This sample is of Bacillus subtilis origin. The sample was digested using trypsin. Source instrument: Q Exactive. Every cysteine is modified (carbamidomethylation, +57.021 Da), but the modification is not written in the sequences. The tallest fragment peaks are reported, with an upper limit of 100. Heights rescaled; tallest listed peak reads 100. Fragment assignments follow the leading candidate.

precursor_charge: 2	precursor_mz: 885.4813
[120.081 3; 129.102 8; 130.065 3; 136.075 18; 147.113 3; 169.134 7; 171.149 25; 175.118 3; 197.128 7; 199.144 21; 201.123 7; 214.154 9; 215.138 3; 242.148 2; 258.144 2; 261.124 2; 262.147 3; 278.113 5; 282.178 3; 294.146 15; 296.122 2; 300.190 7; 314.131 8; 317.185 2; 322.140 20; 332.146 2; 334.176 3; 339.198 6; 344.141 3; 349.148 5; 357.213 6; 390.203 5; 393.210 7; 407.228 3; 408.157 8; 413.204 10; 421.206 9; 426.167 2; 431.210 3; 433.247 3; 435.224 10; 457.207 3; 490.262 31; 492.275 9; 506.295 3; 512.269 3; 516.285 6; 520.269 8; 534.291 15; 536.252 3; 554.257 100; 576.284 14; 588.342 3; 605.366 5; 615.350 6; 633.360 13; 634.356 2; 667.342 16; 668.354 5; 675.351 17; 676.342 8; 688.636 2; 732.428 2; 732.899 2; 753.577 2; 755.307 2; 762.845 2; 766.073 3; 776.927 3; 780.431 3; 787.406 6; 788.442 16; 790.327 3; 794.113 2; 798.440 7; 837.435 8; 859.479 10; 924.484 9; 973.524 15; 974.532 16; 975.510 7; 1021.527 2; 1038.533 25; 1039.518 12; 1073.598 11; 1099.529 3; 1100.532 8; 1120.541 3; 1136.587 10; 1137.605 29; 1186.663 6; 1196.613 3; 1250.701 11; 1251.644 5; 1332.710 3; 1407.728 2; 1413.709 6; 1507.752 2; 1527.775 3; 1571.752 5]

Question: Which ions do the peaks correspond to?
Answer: 129.10: y1-H2O, 136.08: imm. Y, 147.11: y1, 171.15: a2, 199.14: b2, 201.12: int(VT), 258.14: int(VTG), 261.12: int(PY), 282.18: b3-H2O, 294.15: y2, 300.19: b3, 322.14: int(TGY), 334.18: int(GYL), 339.20: b4-H2O, 357.21: b4, 393.21: y3-CH4SO, 408.16: int(PYM(+15.99)), 421.21: int(VTGY), 433.25: int(GYLV), 435.22: int(TGYL), 457.21: y3, 490.26: y4-CH4SO, 520.27: b5, 536.25: y4-H2O, 554.26: y4, 605.37: a6, 615.35: b6-H2O, 633.36: b6, 667.34: y5, 732.43: b7, 780.43: y6, 924.48: y8, 974.53: y9-CH4SO, 1038.53: y9, 1073.60: y10-CH4SO, 1137.61: y10, 1250.70: y11

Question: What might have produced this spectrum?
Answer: VVTGYLVNSGLLPYM(+15.99)K
Certainty: 0.99
Other candidates: none

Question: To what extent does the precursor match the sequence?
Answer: The calculated m/z is 885.4789, so the error is +2.7 ppm.

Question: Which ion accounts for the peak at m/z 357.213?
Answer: m/z 357.213 corresponds to b4, i.e. the first 4 residues (VVTG), charge 1+.